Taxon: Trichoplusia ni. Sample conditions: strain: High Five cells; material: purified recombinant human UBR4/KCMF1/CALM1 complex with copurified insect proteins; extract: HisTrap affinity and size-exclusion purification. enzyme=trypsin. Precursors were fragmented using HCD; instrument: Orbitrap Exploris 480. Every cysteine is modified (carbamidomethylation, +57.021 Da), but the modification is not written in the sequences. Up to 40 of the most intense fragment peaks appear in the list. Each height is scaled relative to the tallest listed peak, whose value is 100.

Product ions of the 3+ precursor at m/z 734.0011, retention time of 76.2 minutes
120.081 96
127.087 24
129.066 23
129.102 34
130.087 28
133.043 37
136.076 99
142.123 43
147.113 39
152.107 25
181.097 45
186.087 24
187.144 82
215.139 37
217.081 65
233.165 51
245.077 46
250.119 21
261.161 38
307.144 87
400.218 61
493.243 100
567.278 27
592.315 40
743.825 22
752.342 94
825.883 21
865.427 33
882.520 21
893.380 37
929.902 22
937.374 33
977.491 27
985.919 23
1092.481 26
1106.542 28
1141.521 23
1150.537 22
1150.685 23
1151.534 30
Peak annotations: 147.113 y1; 307.144 y2; 493.243 y4; 592.315 y5; 752.342 y6; 865.427 y7; 1150.537 y10; 261.161 b2; 937.374 b8; 129.102 y1-H2O; 130.087 y1-NH3; 233.165 a2; 120.081 imm(F); 133.043 imm(C(cam)); 1151.534 y10 isotope
ID: IFSGCENELNGNLCVSVCK, probability 99%
Chemical formula: C90H146N26O32S3; Mass error: +2.5 ppm; Intensity explained: 46%; Backbone bonds with an ion: 9 of 18; Protein: Protein purity of essence (LOC113494523, A0A7E5VK81); Precursor neutral mass: 2198.981 Da